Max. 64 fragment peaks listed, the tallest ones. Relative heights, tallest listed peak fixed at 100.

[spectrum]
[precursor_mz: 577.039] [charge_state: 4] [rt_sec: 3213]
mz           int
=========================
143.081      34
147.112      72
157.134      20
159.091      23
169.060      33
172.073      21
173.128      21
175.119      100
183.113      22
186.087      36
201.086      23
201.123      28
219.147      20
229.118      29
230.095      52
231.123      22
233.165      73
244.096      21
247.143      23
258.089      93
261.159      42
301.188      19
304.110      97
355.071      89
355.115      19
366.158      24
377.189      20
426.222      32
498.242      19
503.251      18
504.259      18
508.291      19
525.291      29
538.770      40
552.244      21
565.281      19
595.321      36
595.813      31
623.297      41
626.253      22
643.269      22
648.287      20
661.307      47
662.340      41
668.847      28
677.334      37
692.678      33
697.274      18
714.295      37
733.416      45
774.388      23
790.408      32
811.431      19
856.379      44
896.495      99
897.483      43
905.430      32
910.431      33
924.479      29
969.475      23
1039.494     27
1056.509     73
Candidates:
1) AAEAGNEAAALFLATNGAHVNHR	99%
Mods: none; Matched intensity: 24%; Bond coverage: 13 of 22; Organism: Bos taurus
Interpreted peaks: b2 143.081, y1 175.119, y3 426.222, y9++ 503.251, y4 525.291, y10++ 538.770, y11++ 595.321, b7 643.269, y5 662.340, y12++ 668.847, b8-NH3 697.274, b8 714.295, y7 790.408, b10 856.379, b11 969.475

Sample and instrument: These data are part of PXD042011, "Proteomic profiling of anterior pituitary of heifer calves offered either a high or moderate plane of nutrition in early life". Species sampled: Bos taurus. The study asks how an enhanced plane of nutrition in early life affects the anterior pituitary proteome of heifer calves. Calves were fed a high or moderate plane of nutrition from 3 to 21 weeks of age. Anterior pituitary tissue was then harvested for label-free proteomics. Sample conditions: material: anterior pituitary; time: 21 weeks of age. Enzyme used for proteolysis: trypsin. The fragmentation method was HCD, and the measurements were made on Q Exactive HF.